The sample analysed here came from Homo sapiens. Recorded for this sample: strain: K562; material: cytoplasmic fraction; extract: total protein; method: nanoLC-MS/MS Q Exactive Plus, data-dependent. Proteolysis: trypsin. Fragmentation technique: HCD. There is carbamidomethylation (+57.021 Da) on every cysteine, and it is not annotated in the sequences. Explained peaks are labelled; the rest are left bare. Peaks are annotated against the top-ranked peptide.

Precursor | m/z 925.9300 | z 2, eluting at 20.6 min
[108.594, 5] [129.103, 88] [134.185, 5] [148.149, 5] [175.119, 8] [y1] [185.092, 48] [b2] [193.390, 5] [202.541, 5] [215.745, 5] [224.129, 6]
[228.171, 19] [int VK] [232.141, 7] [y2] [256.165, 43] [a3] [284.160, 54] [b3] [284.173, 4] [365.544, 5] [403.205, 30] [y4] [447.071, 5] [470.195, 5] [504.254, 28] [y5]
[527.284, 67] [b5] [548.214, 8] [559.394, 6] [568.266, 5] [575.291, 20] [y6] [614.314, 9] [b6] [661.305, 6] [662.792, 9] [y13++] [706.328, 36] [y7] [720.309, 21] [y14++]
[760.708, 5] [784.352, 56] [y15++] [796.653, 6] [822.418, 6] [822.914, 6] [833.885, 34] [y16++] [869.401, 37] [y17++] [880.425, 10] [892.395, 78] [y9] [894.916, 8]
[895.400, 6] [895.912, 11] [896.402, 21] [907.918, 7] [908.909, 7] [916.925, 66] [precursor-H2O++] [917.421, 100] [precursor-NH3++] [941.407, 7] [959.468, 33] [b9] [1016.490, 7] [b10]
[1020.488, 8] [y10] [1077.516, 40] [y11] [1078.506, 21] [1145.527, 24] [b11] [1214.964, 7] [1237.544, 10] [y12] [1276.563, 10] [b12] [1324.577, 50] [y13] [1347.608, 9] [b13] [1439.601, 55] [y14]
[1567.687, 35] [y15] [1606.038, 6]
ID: (ac)-AAVKDSCGKGEMATGNGR (0.99)
PTMs: acetylation on the N-terminus
Theoretical neutral mass: 1849.8411 Da
Mass error: +2.4 ppm
Intensity explained: 78%
Cleavages seen: 16 of 17
Source protein: Prefoldin subunit 3 (VBP1, P61758)
Location: 2-19
Protein's organism: Homo sapiens
Observed mass: 1849.845 Da
Stretches of unproven order: G15-N16